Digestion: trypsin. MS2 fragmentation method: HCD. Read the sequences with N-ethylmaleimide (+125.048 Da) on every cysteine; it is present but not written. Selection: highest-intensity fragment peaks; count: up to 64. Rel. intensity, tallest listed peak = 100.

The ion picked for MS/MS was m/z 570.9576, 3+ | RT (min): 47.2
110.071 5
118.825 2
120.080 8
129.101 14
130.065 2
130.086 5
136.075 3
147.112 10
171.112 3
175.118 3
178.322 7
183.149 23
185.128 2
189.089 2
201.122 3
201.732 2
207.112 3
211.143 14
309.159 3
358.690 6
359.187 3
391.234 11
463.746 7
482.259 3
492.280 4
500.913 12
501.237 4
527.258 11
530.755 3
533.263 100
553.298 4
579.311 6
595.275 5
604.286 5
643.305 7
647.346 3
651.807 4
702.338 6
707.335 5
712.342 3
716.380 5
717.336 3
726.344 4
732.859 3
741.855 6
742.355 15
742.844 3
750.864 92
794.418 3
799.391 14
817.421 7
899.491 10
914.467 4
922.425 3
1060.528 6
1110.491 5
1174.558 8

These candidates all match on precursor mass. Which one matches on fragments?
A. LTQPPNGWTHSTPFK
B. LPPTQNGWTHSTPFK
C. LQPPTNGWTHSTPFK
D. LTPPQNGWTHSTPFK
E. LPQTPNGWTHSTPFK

Which one? B, LPPTQNGWTHSTPFK. Count the b and y ions that match: 11 for A, 15 for B, 11 for C, 12 for D and 13 for E.

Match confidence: 0.99
Labelled peaks: 147.112 = y1+ | 391.234 = y3+ | 492.280 = y4+ | 579.311 = y5+ | 716.380 = y6+ | 358.690 = y6++ | 817.421 = y7+ | 1060.528 = y9+ | 530.755 = y9++ | 1174.558 = y10+ | 651.807 = y11++ | 702.338 = y12++ | 750.864 = y13++ | 500.913 = y13+++ | 799.391 = y14++ | 533.263 = y14+++ | 211.143 = b2+ | 129.101 = y1-H2O+ | 130.086 = y1-NH3+ | 643.305 = y11-NH3++ | 741.855 = y13-H2O++ | 742.355 = y13-NH3++ | 183.149 = a2+ | 110.071 = Imm-H | 120.080 = Imm-F